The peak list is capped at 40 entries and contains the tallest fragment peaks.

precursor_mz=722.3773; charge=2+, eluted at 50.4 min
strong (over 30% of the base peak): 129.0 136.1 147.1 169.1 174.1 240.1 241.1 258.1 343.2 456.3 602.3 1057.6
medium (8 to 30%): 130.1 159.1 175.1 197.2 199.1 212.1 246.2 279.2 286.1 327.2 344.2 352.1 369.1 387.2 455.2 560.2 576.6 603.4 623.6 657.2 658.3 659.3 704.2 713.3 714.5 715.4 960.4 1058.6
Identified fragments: 147.1 [y1+], 246.2 [y2+], 343.2 [y3+], 456.3 [y4+], 603.4 [y5+], 960.4 [y8+], 1057.6 [y9+], 258.1 [b2+], 387.2 [b3+], 713.3 [b6+], 129.0 [y1-H2O+], 240.1 [b2-H2O+], 369.1 [b3-H2O+], 1058.6 [y9+ isotope]
Peptide call: EQEPTQQFIPVK
How sure: very high
Modified residues: none
Formula: C65H102N16O21
Backbone bonds with an ion: 9 of 11
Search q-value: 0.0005
Protein match: Granzyme B (GZMB, P10144)
Residues: 81-92
Neutral mass: 1442.740 Da
Residues whose order the peaks leave open: E1-Q2, T5-Q6

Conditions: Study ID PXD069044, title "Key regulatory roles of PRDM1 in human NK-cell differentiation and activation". Organism(s): Homo sapiens. Conditions of this sample: material: primary NK cells; treatment: feeder cell co-culture; time: 7 days. Proteins were cut into peptides with trypsin. Peptides were fragmented with HCD and the spectra were recorded on Orbitrap Fusion Lumos. Fragment tolerance: 0.5 m/z.